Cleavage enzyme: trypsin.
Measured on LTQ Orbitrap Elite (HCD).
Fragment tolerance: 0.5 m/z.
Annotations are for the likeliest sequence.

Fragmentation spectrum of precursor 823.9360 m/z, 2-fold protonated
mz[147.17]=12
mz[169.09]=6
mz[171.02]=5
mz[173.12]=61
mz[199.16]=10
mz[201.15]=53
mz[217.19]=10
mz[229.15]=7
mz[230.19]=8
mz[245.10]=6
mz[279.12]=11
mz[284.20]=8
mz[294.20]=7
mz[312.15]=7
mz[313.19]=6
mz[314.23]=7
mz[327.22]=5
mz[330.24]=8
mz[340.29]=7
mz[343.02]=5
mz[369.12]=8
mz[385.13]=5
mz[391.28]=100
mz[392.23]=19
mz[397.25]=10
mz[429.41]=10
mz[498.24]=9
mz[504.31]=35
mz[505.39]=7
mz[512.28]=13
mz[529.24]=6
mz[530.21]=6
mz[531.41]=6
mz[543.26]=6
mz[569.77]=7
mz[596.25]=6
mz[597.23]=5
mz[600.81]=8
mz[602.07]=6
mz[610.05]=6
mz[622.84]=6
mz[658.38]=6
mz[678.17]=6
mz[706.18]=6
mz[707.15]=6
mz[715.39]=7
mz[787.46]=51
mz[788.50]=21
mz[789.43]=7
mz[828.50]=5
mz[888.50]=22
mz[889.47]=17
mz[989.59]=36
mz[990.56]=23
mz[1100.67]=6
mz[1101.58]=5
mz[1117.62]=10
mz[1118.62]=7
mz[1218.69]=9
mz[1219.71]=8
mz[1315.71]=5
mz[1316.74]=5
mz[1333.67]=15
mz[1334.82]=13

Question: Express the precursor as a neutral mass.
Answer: The value is 1645.857 Da, the product of (m/z − 1.00728) and 2.

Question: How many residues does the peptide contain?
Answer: The peptide is 15 residues long.

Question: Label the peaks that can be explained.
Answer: 147.17 = y1+ +K, 294.20 = y2+ +F, 391.28 = y3+ +P, 504.31 = y4+ +I, 787.46 = y7+ +PAD, 888.50 = y8+ +T, 989.59 = y9+ +T, 1117.62 = y10+ +Q, 1218.69 = y11+ +T, 610.05 = y11++, 1333.67 = y12+ +D, 201.15 = b2+ +SL, 314.23 = b3+ +L, 429.41 = b4+ +D, 658.38 = b6+ +TQ, 1100.67 = y10-NH3+, 600.81 = y11-H2O++, 1315.71 = y12-H2O+, 512.28 = b5-H2O+, 173.12 = a2+, 392.23 = y3+ M+1, 505.39 = y4+ M+1, 788.50 = y7+ M+1, 990.56 = y9+ M+1, 1101.58 = y10-NH3+ M+1, 1118.62 = y10+ M+1, 1219.71 = y11+ M+1, 1334.82 = y12+ M+1

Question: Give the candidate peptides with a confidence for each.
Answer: SLLDTQTTPADIPFK [0.99]